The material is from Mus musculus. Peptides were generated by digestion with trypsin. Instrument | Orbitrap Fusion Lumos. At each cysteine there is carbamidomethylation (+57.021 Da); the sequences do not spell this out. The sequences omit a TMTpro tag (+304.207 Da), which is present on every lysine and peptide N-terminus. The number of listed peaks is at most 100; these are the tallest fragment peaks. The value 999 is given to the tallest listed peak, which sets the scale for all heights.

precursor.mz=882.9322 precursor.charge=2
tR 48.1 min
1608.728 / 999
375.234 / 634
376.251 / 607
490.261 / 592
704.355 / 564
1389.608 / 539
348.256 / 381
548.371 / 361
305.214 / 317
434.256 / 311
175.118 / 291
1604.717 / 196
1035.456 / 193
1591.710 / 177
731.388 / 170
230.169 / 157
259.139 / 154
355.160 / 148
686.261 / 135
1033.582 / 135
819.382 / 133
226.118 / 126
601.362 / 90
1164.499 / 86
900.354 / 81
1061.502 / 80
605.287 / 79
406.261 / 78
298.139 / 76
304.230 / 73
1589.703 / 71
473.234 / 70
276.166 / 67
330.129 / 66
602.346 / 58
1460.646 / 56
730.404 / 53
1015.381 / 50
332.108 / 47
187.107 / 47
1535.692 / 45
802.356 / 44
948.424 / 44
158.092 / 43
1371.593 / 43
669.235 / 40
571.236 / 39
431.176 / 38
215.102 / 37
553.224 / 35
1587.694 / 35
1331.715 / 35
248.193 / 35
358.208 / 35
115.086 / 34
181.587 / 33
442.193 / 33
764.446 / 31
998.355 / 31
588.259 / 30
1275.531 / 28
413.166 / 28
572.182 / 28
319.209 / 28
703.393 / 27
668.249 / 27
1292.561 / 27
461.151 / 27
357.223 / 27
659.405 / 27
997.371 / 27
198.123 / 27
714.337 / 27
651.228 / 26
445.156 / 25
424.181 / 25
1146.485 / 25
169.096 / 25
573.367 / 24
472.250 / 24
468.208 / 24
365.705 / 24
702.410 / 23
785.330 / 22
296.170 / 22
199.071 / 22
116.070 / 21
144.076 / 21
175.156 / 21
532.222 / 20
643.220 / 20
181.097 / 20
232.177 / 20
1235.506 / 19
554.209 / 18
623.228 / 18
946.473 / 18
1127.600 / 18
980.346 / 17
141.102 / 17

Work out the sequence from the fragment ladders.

The precursor sits at m/z 882.9322 with charge 2+, so the neutral mass is 1763.850 Da.

From a start of water plus a proton (19.018), the y ions read from the C-terminal end:
y1 175.118: +156.100 = R
y2 276.166: +101.048 = T
y3 375.234: +99.068 = V
y4 490.261: +115.027 = D
y5 605.287: +115.026 = D
y6 704.355: +99.068 = V
y7 819.382: +115.027 = D
y8 948.424: +129.042 = E
y9 1035.456: +87.032 = S
y10 1164.499: +129.043 = E
y11 1292.561: +128.062 = Q
y12 1389.608: +97.047 = P
Between the last y ion and the whole peptide (MH+): 375.25 = A with the terminal +304.21

b series, read from the N-terminus, starting from a proton (1.007):
b1 376.251: +375.244 = A with the terminal +304.21
b3 601.362: +225.111 = a gap that could be P + Q
b4 730.404: +129.042 = E
b6 946.473: +216.069 = a gap that could be D + T, or E + S
b7 1061.502: +115.029 = D

The match is the peptide APQESEDVDDVTR. Its calculated mass is 1763.850 Da.

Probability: 99%
Assigned peaks: 158.092 -> y1-NH3 | 175.118 -> y1 | 187.107 -> internal DV-CO | 198.123 -> internal PQ-CO | 215.102 -> internal DV | 226.118 -> internal PQ | 259.139 -> y2-NH3 | 276.166 -> y2 | 305.214 -> tag ion | 330.129 -> internal DVD | 332.108 -> internal SED | 348.256 -> a1 | 355.160 -> internal PQE | 357.223 -> y3-H2O | 358.208 -> y3-NH3 | 375.234 -> y3 | 376.251 -> b1 | 431.176 -> internal SEDV | 442.193 -> internal PQES | 445.156 -> internal DVDD | 461.151 -> internal ESED | 472.250 -> y4-H2O | 473.234 -> y4-NH3 | 490.261 -> y4 | 571.236 -> internal PQESE | 573.367 -> a3 | 588.259 -> y5-NH3 | 601.362 -> b3 | 605.287 -> y5 | 686.261 -> internal PQESED | 702.410 -> a4 | 704.355 -> y6 | 730.404 -> b4 | 802.356 -> y7-NH3 | 819.382 -> y7 | 946.473 -> b6 | 948.424 -> y8 | 1035.456 -> y9 | 1061.502 -> b7 | 1146.485 -> y10-H2O | 1164.499 -> y10 | 1275.531 -> y11-NH3 | 1292.561 -> y11 | 1371.593 -> y12-H2O | 1389.608 -> y12